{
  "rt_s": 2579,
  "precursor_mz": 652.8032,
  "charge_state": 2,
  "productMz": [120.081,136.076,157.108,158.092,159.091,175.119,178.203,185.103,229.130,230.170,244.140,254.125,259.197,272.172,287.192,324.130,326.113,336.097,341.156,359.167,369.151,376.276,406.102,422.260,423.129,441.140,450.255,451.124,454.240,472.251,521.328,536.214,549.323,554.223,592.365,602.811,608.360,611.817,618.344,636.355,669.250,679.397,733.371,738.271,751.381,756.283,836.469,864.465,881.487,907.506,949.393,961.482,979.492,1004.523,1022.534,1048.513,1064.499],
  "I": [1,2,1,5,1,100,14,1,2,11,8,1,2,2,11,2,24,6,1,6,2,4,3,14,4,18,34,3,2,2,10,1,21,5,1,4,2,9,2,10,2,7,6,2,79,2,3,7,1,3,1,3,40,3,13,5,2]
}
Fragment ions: 175.119: y1 +R, 326.113: y2 +C[Trioxidation], 441.140: y3 +D, 554.223: y4 +I, 669.250: y5 +D, 756.283: y6 +S, 287.192: b1 +[TMT6plex]-G, 450.255: b2 +Y, 549.323: b3 +V, 636.355: b4 +S, 751.381: b5 +D, 864.465: b6 +I, 979.492: b7 +D, 157.108: y1-H2O, 158.092: y1-NH3, 423.129: y3-H2O, 536.214: y4-H2O, 738.271: y6-H2O, 618.344: b4-H2O, 733.371: b5-H2O, 961.482: b7-H2O, 259.197: a1, 422.260: a2, 521.328: a3, 608.360: a4, 836.469: a6, 136.076: immonium Y, 230.170: intact tag
Sequence: [TMT6plex]-GYVSDIDC[Trioxidation]R
How sure: 90%
Next best: none found
Formula: C50[13C]4H86N13[15N]O21S | Error: +0.1 ppm | Backbone bonds with an ion: 8 of 8 | Source protein: Glutamate--cysteine ligase catalytic subunit (Gclc, P97494) | Location: 288-296 | Species: Mus musculus | Precursor neutral mass: 1303.592 Da

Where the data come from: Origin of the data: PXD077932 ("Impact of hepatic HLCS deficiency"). The sample was prepared from Mus musculus. Conditions of this sample: run type: fraction series; material: liver; genotype: Hlcs floxed; time: 24 h fasted; tmt mix: eGFP-injected control and iCre-injected Hlcs liver knockout; fraction: 7. Cleavage enzyme: trypsin. These are HCD spectra acquired on Orbitrap Fusion Lumos.